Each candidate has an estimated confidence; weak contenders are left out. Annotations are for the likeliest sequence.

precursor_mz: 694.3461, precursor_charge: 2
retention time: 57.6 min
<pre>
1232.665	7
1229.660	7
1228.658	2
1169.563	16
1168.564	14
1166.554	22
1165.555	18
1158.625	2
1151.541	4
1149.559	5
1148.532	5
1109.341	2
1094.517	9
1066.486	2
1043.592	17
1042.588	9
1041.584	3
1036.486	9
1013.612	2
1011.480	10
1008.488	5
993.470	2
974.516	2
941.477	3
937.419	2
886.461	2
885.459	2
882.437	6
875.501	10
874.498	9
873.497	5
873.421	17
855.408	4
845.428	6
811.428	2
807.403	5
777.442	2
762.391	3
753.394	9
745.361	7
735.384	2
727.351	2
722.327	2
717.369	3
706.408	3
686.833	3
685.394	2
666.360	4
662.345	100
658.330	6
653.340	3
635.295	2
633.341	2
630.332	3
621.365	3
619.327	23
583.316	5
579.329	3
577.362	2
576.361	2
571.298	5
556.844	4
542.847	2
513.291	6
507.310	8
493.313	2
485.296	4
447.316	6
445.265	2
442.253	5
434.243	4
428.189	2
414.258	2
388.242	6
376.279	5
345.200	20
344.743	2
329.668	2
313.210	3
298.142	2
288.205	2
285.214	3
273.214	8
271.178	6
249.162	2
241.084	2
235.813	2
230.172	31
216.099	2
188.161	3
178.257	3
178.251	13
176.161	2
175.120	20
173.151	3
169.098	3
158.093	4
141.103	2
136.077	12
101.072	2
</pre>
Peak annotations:
mz,ion
662.35,prec-CH4SO++
230.17,cleaved tag
175.12,y(1)
873.42,b(6)-CH4SO
136.08,Y immonium
1011.48,y(8)
1036.49,b(7)-CH4SO
753.39,y(6)
745.36,b(5)-CH4SO
658.33,b(4)-CH4SO
882.44,y(7)
271.18,y(2)-NH3
571.30,b(3)-CH4SO
442.25,b(2)-CH4SO
158.09,y(1)-NH3
666.36,y(5)
434.24,y(3)-NH3
579.33,y(4)
993.47,y(8)-H2O
635.30,b(3)
937.42,b(6)
288.21,y(2)
101.07,Q immonium
722.33,b(4)
735.38,y(6)-H2O
Best match: [+229.1629]-M[+15.9949]EESSQYLR [0.90]
Chemical formula: C55[13C]4H95N14[15N]O21S; Monoisotopic mass: 1386.6652 Da; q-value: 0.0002; Protein match: Glyoxylate/hydroxypyruvate reductase B (Dhaf_2820, B8FXC5); Residues: 126-134; Observed mass: 1386.678 Da; Order not fixed by the main ion series: none

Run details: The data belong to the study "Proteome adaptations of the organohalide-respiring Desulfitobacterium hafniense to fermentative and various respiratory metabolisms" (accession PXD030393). Sampled organism(s): Desulfitobacterium hafniense DCB-2. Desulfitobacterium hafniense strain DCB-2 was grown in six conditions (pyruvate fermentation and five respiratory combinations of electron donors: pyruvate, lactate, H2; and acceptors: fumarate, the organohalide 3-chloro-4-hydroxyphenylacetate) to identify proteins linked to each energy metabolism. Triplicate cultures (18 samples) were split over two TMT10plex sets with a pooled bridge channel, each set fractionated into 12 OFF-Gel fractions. Sample details: strain: DCB-2; material: cells; extract: OFF-Gel peptide fraction; fraction: 01. The protease used was trypsin. Setup: Orbitrap Fusion Lumos, HCD.